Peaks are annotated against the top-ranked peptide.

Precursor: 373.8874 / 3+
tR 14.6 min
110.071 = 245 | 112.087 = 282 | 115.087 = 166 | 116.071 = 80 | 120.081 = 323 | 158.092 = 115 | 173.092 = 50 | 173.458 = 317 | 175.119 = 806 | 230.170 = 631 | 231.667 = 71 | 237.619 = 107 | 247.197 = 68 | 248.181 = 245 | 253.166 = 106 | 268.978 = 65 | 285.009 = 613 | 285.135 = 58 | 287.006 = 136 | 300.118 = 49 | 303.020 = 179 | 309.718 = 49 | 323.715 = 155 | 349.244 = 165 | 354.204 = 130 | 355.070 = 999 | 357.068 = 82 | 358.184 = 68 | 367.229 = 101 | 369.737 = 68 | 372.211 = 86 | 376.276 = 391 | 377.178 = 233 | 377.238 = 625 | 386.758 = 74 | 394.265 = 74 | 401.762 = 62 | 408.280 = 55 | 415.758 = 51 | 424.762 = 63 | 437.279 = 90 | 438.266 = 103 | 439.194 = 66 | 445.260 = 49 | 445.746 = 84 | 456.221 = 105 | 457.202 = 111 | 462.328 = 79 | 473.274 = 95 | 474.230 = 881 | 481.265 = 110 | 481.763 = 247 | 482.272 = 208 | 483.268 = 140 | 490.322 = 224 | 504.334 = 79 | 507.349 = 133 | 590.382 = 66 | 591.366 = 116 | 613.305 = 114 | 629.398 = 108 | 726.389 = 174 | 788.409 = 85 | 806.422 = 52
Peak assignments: 112.087 -> imm(R-NH3); 120.081 -> imm(F); 158.092 -> y1-NH3+; 175.119 -> y1+; 230.170 -> cleaved tag; 237.619 -> y4++; 300.118 -> int PSD; 323.715 -> b3++; 349.244 -> a1+; 372.211 -> y6++; 377.178 -> y3+; 377.238 -> b1+; 415.758 -> b5++; 456.221 -> y4-H2O+; 457.202 -> y4-NH3+; 462.328 -> a2+; 473.274 -> b6++; 474.230 -> y4+; 490.322 -> b2+; 613.305 -> y5-NH3+; 629.398 -> b3-NH3+; 726.389 -> y6-NH3+
Best match: [TMT6plex]-FIRPSDR
Match probability: 50%
Competing matches: [TMT6plex]-FLRPSDR, 50%

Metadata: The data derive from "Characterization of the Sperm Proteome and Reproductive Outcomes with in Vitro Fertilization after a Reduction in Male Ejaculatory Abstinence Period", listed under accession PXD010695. The biological material was derived from Homo sapiens. Conditions of this sample: material: sperm from semen; clinical group: normal. Digestion was done with trypsin. Acquisition: HCD on Orbitrap Fusion.